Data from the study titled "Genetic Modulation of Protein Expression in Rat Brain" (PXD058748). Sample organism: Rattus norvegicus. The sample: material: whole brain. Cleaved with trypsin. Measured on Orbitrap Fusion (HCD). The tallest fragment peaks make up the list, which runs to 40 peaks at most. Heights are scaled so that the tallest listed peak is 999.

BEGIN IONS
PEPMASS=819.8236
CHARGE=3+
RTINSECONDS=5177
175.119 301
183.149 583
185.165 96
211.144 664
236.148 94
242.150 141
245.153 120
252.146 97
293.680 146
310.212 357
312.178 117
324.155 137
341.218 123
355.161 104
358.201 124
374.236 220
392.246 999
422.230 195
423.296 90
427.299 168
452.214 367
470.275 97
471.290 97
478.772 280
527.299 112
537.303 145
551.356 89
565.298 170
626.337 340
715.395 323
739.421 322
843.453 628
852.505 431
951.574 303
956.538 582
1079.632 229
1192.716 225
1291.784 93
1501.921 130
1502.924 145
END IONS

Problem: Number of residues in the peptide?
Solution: 19 residues.

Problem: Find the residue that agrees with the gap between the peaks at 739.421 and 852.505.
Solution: Observed difference: 113.084. Matching residue: leucine or isoleucine (L/I). Residue mass: 113.084.

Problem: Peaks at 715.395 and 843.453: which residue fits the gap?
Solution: The peaks are 128.058 apart, matching glutamine (Q) with residue mass 128.059.

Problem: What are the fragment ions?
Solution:
- 175.119: y1+
- 312.178: y2+
- 626.337: y5+
- 739.421: y6+
- 852.505: y7+
- 951.574: y8+
- 1079.632: y9+
- 1192.716: y10+
- 1291.784: y11+
- 1501.921: y13+
- 392.246: b1+
- 715.395: b4+
- 843.453: b5+
- 956.538: b6+
- 471.290: b2-H2O+
- 183.149: int LP-CO
- 211.144: int LP
- 242.150: int QL
- 310.212: int PIV
- 324.155: int PPE
- 341.218: int VLQ
- 355.161: int PEQ
- 423.296: int LPIV
- 452.214: int PPEQ
- 551.356: int PIVLQ
- 565.298: int PPEQL
- 1502.924: y13+ 13C

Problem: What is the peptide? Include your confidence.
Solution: [+304.2071]-SPPEQLPIVLQVLLSQVHR
Assignment confidence: near certain, 99%

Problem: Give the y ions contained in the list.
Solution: y1, y2, y5, y6, y7, y8, y9, y10, y11 and y13.

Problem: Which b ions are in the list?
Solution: b1, b4, b5 and b6.

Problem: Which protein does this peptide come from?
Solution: Regulatory associated protein of MTOR, complex 1 (Rptor, D3ZDU2), residues 446 to 464.

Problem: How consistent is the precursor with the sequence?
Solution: Theoretical m/z 819.8219; mass error +2.0 ppm.